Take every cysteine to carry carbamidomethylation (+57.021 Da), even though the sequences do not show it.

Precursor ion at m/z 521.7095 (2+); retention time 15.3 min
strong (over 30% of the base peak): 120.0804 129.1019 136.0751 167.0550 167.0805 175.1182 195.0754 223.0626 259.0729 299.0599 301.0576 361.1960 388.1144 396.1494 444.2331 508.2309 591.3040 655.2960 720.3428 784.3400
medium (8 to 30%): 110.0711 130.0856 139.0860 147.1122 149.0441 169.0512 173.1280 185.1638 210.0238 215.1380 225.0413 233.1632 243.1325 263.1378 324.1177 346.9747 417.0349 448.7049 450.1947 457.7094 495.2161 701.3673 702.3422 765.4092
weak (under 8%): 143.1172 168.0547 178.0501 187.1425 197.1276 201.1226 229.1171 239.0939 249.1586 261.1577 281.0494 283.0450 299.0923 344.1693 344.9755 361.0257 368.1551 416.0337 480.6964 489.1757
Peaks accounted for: 175.1182 y1 +R, 361.1960 y2 +W, 508.2309 y3 +M[Oxidation], 655.2960 y4 +F, 784.3400 y5 +E, 259.0729 b2 +[Gln->pyro-Glu]-QM[Oxidation], 388.1144 b3 +E, 344.1693 y2-NH3, 444.2331 y3-CH4SO, 591.3040 y4-CH4SO, 720.3428 y5-CH4SO, 195.0754 b2-CH4SO, 324.1177 b3-CH4SO, 120.0804 imm. F
Plausible peptides:
  [Gln->pyro-Glu]-QM[Oxidation]EFM[Oxidation]WR | 0.99
Modified residues: cyclisation to pyroglutamate on the N-terminus, oxidation on M2 and oxidation on M5; Error: -0.4 ppm; Intensity explained: 42%; Backbone bonds with an ion: 5 of 6; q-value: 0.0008; Protein's organism: Dictyostelium discoideum; Order not fixed by the main ion series: Q1-M2

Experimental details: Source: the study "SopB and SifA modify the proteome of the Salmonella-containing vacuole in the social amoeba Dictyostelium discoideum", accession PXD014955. The study's record names Dictyostelium discoideum and Salmonella enterica subsp. enterica serovar Typhimurium str. 14028S. Sample details: fraction: gel slice 5. The digestion used trypsin. The measurements used Q Exactive as the mass spectrometer and HCD for fragmentation.